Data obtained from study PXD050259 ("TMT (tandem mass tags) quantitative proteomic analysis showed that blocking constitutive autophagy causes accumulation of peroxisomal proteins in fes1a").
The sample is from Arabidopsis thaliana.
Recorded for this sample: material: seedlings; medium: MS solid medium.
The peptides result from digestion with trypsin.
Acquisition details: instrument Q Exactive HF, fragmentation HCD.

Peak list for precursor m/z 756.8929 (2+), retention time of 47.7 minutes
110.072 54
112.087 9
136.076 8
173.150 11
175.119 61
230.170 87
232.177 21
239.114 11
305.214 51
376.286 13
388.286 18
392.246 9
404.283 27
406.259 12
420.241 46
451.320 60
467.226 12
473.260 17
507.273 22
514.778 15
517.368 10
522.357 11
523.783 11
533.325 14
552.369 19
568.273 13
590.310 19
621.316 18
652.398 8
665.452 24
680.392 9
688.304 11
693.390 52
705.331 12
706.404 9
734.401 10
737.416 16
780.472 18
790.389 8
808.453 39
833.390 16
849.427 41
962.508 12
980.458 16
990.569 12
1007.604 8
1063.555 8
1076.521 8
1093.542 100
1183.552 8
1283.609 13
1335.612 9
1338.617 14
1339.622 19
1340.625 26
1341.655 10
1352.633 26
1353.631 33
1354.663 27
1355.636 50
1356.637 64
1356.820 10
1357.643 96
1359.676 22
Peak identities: 1093.542: y9; 175.119: y1; 110.072: imm(H); 305.214: tag ion; 420.241: b1; 808.453: b5; 473.260: b6^2+; 737.416: b4; 980.458: y8; 833.390: y7; 514.778: b7-H2O^2+; 533.325: b2; 568.273: y4; 705.331: y5; 467.226: y3; 523.783: b7^2+; 688.304: y5-NH3; 680.392: b3; 392.246: a1; 112.087: imm(R-NH3); 652.398: a3; 1076.521: y9-NH3; 136.076: imm(Y)
Best match: (tmtpro)-DLFGAHTYER (99%)
Modified residues: a TMTpro tag on the N-terminus | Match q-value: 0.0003 | Order not fixed by the main ion series: Y8-E9
Likely also present: (tmtpro)-SDNIDLTK(tmtpro), charge 2, m/z 757.44; its peaks: 451.320: y1; 507.273: b2; 552.369: y2; 621.316: b3; 665.452: y3; 734.401: b4; 849.427: b5; 962.508: b6; 1007.604: y6; 1063.555: b7